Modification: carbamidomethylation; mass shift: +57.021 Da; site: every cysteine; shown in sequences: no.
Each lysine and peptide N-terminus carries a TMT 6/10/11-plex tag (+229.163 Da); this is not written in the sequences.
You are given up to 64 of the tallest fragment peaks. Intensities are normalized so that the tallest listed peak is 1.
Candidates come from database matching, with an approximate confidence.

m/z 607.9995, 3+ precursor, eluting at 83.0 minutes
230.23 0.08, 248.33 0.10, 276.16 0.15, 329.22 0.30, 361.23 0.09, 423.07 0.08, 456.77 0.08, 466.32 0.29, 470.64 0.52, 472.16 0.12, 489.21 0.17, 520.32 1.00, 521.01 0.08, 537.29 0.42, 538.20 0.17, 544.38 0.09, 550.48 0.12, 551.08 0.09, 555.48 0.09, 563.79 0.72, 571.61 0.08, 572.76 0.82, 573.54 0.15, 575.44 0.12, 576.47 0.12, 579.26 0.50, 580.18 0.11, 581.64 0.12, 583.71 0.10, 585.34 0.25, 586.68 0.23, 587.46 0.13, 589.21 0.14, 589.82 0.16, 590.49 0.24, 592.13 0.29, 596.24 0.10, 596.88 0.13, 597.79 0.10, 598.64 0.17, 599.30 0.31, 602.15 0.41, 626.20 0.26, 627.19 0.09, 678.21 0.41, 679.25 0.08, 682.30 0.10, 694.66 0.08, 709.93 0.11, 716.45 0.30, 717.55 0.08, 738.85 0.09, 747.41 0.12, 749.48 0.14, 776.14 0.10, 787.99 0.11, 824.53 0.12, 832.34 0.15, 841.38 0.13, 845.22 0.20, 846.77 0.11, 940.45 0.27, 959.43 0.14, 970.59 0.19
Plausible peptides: {"EIIMENNAVIHGPR": "99%"}
Modifications: only the fixed ones | Elemental formula: C76[13C]4H133N22[15N]O23S | Share of listed intensity explained: 43% | Source protein: Uncharacterized protein (PAPYR_3076, A0ABQ8UTE6) | Neutral mass: 1820.977 Da | Order not shown by the fragments: E1-I2
Ion assignments:
230.23 0.08 [unassigned], 248.33 0.10 [unassigned], 276.16 0.15 [unassigned], 329.22 0.30 [y3], 361.23 0.09 [unassigned], 423.07 0.08 [unassigned], 456.77 0.08 [unassigned], 466.32 0.29 [y4], 470.64 0.52 [unassigned], 472.16 0.12 [b2], 489.21 0.17 [y9^2], 520.32 1.00 [unassigned], 521.01 0.08 [unassigned], 537.29 0.42 [b7^2], 538.20 0.17 [unassigned], 544.38 0.09 [unassigned], 550.48 0.12 [unassigned], 551.08 0.09 [unassigned], 555.48 0.09 [unassigned], 563.79 0.72 [b8-H2O^2], 571.61 0.08 [unassigned], 572.76 0.82 [b8^2], 573.54 0.15 [unassigned], 575.44 0.12 [unassigned], 576.47 0.12 [unassigned], 579.26 0.50 [y5], 580.18 0.11 [y5 M+1], 581.64 0.12 [unassigned], 583.71 0.10 [unassigned], 585.34 0.25 [b3], 586.68 0.23 [unassigned], 587.46 0.13 [unassigned], 589.21 0.14 [unassigned], 589.82 0.16 [unassigned], 590.49 0.24 [unassigned], 592.13 0.29 [unassigned], 596.24 0.10 [unassigned], 596.88 0.13 [unassigned], 597.79 0.10 [unassigned], 598.64 0.17 [unassigned], 599.30 0.31 [unassigned], 602.15 0.41 [parent-H2O^3], 626.20 0.26 [unassigned], 627.19 0.09 [unassigned], 678.21 0.41 [y6], 679.25 0.08 [y6 M+1], 682.30 0.10 [unassigned], 694.66 0.08 [unassigned], 709.93 0.11 [unassigned], 716.45 0.30 [b4], 717.55 0.08 [b4 M+1], 738.85 0.09 [unassigned], 747.41 0.12 [b11^2], 749.48 0.14 [y7], 776.14 0.10 [b12^2], 787.99 0.11 [unassigned], 824.53 0.12 [b13^2], 832.34 0.15 [unassigned], 841.38 0.13 [unassigned], 845.22 0.20 [unassigned], 846.77 0.11 [unassigned], 940.45 0.27 [unassigned], 959.43 0.14 [b6], 970.59 0.19 [unassigned]

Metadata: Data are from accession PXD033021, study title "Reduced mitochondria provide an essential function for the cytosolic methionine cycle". The sample material stems from Paratrimastix pyriformis. Sample details: material: cells; tmt channels: differential centrifugation subcellular fractions (LOPIT). The digestion used trypsin. Mass spectrometer Orbitrap Fusion, fragmentation CID. Fragments were measured at unit resolution, so match them within 0.5 m/z.